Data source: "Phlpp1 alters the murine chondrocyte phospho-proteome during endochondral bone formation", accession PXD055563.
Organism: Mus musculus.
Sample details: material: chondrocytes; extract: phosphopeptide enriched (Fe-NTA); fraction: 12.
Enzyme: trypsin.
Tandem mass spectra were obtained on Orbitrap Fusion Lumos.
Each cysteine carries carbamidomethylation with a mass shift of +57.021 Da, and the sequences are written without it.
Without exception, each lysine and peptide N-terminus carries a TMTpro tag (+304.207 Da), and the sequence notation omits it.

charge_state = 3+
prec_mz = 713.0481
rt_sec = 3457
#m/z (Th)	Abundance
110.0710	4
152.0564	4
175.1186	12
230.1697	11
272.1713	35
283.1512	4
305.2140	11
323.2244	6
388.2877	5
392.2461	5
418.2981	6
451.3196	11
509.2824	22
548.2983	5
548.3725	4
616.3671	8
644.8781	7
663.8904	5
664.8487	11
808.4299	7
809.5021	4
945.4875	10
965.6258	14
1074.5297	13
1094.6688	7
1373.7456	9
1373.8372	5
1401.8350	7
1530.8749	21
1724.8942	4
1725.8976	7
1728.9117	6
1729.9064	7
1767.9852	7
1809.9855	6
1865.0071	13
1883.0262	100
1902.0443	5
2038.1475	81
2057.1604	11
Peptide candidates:
1) LKDEHGLEPAS[+79.9663]PR [firm, 99%]
Mods: phosphorylation on S11; Matched intensity: 38%; Bond coverage: 9 of 12; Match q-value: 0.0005; Protein: Chromodomain-helicase-DNA-binding protein 2 (Chd2, E9PZM4); Organism: Mus musculus; Precursor neutral mass: 2136.122 Da; Residues the ladder does not order: K2-D3, P9-S11
Identified fragments:
immonium H	110.0710
y1	175.1186
y2	272.1713
intact tag	305.2140
b1	418.2981
y5-H3PO4	509.2824
b5++	616.3671
b6++	644.8781
y8-H3PO4	808.4299
y9-H3PO4	945.4875
b3	965.6258
y10-H3PO4	1074.5297
b4	1094.6688
a7	1373.8372
b7	1401.8350
b8	1530.8749
b11-H3PO4	1767.9852